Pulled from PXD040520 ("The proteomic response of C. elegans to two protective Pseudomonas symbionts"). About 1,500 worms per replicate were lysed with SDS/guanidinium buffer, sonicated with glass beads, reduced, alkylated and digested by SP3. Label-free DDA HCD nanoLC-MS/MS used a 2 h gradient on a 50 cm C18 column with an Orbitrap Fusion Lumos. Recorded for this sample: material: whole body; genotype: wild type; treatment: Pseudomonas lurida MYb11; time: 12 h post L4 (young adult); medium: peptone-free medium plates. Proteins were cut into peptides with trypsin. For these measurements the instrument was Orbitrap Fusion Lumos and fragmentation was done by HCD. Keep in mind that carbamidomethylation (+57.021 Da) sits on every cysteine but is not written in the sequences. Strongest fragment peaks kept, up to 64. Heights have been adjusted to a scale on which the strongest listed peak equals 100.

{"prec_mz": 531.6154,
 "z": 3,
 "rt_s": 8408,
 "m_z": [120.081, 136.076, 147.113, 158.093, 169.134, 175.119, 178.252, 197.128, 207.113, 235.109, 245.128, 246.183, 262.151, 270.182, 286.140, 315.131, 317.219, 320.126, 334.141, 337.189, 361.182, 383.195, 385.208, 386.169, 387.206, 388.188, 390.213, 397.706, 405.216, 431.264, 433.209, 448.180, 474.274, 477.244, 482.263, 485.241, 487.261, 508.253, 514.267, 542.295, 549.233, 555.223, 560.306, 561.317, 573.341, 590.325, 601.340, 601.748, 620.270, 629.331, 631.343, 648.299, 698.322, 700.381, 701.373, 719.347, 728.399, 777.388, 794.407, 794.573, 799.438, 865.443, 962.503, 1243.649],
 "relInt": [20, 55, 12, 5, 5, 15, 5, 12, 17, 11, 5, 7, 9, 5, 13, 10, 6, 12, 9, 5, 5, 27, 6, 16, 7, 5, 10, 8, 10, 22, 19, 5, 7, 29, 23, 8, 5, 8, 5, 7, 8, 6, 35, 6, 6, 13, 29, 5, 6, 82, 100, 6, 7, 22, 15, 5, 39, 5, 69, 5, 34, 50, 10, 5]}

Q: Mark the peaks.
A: y6 631.343 | b6 629.331 | y7 794.407 | imm. Y 136.076 | y8 865.443 | b7 728.399 | y5 560.306 | b8 799.438 | a6 601.340 | int. PVGE 383.195 | b5 482.263 | y4 431.264 | imm. F 120.081 | int. VGEF 433.209 | int. AY-CO 207.113 | int. AENA 386.169 | int. VGE 286.140 | y1 147.113 | b2 197.128 | int. AY 235.109 | int. VAYA 405.216 | int. AEN 315.131 | b9 962.503 | int. GEF 334.141 | y7^2+ 397.706 | y5-H2O 542.295 | y2 246.183 | y3 317.219 | a2 169.134 | y7-NH3 777.388

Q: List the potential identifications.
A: VPVGEFVAYAENAVK
Certainty: 0.99

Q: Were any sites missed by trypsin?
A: No site was missed.

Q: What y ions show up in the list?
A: y1, y2, y3, y4, y5, y6, y7 and y8.

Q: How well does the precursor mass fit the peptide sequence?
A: Theoretical m/z 531.6155; mass error -0.1 ppm.

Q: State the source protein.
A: High mobility group protein hmg-12 (hmg-12, G5EDQ2), residues 44 to 58.